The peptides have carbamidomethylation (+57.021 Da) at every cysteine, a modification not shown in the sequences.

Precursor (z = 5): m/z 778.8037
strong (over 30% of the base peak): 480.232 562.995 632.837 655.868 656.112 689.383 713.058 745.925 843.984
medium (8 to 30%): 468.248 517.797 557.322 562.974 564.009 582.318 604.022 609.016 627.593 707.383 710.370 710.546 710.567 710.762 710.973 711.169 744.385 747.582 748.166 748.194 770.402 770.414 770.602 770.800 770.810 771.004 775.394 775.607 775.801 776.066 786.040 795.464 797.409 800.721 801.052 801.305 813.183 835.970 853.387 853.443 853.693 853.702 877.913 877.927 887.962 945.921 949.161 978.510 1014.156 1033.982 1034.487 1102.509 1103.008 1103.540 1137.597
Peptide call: (carb)-IWHYTFYTDLRVDPSEHPVLLTEAPLNPRPNR - long shot, 35%
Observed mass: 3888.982 Da
Explained peaks:
745.925  y13++
843.984  y15++
689.383  y12++
632.837  y11++
562.995  y15+++
713.058  y19+++
480.232  b3+
710.370  y30^5
517.797  y9++
582.318  y10++
795.464  y14++
801.052  b19+++ isotope
710.567  y30^5 isotope
1103.008  b17++ isotope
747.582  y31^5
1137.597  y29+++
1033.982  b16++
775.394  parent-NH3^5
710.762  y30^5 2nd isotope
800.721  b19+++
1102.509  b17++

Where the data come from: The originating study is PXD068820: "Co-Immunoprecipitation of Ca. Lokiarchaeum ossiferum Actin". The sample comes from Candidatus Lokiarchaeum ossiferum. Recorded for this sample: material: formaldehyde-crosslinked cell lysate; treatment: anti-Lokiactin antibody pull-down; extract: immunoprecipitation, on-bead digest. Digestion was done with trypsin. Measurements were performed with timsTOF HT as the instrument.